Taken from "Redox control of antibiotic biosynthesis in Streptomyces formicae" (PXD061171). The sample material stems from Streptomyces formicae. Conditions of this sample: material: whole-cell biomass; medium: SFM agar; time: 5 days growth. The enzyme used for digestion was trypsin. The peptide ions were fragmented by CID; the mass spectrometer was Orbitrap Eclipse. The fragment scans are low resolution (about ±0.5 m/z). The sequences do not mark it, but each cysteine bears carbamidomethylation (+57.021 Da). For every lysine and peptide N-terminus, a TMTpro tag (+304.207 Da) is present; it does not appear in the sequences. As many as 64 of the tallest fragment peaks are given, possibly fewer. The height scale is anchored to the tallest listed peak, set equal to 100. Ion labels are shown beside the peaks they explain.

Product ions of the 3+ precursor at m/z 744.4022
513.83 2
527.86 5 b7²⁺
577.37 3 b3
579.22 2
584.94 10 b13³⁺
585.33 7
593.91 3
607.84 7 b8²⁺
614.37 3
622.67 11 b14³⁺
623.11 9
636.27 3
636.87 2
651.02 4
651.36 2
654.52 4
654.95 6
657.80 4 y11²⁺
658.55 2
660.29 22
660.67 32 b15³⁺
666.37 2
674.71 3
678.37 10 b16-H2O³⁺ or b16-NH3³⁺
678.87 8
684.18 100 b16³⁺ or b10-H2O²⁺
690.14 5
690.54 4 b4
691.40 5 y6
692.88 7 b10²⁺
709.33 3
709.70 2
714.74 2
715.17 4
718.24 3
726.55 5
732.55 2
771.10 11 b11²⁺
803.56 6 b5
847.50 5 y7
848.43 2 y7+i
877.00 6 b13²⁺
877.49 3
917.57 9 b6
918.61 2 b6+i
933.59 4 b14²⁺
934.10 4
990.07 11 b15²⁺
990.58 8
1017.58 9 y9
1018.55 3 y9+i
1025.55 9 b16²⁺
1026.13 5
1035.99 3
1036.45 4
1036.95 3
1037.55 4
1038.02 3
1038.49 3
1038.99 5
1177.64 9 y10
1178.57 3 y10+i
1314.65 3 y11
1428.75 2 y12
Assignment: GNTLLNHCGIRPDLLAY, 99%
Modified residues: only the fixed ones; Molecular formula: C92[13C]7H160N26[15N]2O28S; Monoisotopic mass: 2230.1853 Da; Precursor error: -0.2 ppm; Source protein: Methyltransferase, putative (KY5_0156c, A0A291Q106); Residues: 325-341; Taxon: Streptomyces formicae; Precursor neutral mass: 2230.185 Da; Peptide ends: one end was not made by the enzyme